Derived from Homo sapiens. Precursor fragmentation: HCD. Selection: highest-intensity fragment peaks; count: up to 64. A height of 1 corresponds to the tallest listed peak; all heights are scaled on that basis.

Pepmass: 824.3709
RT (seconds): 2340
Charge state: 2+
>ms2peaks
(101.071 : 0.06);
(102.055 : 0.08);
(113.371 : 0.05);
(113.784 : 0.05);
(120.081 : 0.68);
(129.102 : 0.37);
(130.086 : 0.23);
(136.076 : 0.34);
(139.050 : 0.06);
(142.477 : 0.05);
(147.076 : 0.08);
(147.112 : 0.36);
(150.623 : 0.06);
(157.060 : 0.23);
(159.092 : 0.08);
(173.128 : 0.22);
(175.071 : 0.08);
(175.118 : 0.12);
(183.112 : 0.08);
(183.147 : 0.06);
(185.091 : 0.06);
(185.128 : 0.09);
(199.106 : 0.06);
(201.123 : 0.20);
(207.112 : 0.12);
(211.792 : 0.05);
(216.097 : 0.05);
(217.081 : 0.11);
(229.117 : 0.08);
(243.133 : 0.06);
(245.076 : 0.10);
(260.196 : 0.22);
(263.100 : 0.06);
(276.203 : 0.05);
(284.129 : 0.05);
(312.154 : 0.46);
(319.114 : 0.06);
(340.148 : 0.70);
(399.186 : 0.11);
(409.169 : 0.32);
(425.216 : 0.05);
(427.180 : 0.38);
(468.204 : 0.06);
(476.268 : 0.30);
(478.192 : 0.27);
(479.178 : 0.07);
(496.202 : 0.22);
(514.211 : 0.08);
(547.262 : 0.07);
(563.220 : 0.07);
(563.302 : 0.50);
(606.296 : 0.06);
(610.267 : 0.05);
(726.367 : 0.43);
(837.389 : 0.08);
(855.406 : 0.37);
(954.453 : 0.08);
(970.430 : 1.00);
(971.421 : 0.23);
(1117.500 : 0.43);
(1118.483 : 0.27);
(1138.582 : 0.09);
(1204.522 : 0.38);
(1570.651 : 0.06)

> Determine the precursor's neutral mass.
First m/z − 1.00728, then × 2: 1646.727 Da.

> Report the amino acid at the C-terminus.
K, lysine.

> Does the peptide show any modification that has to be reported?
Modifications to report: none.

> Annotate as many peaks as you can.
101.071 is a1, 102.055 is imm E, 120.081 is imm F, 129.102 is y1-H2O, 130.086 is y1-NH3, 136.076 is imm Y, 147.076 is int SS-CO, 147.112 is y1, 157.060 is int SS-H2O, 173.128 is int LS-CO, 175.071 is int SS, 183.112 is int LS-H2O, 201.123 is int LS, 216.097 is a2, 217.081 is int SE, 229.117 is int DL, 243.133 is int EL, 245.076 is int DE, 260.196 is y2, 263.100 is int FD, 340.148 is b3-NH3, 427.180 is b4-NH3, 476.268 is y4, 479.178 is int SFDE, 514.211 is b5-NH3, 563.302 is y5, 726.367 is y6, 837.389 is y7-H2O, 855.406 is y7, 970.430 is y8, 1117.500 is y9, 1204.522 is y10

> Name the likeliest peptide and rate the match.
1. QDLSSFDEYSSELK (99%)

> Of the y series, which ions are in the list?
y1, y2, y4, y5, y6, y7, y8, y9 and y10.

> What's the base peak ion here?
At m/z 970.430 the ion is y8, which denotes the last 8 residues (DEYSSELK), charge 1+.

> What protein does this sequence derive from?
V-type proton ATPase subunit H (ATP6V1H, Q9UI12), residues 347 to 360.

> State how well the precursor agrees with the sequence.
The mass error is -2.4 ppm, as the calculated m/z is 824.3729.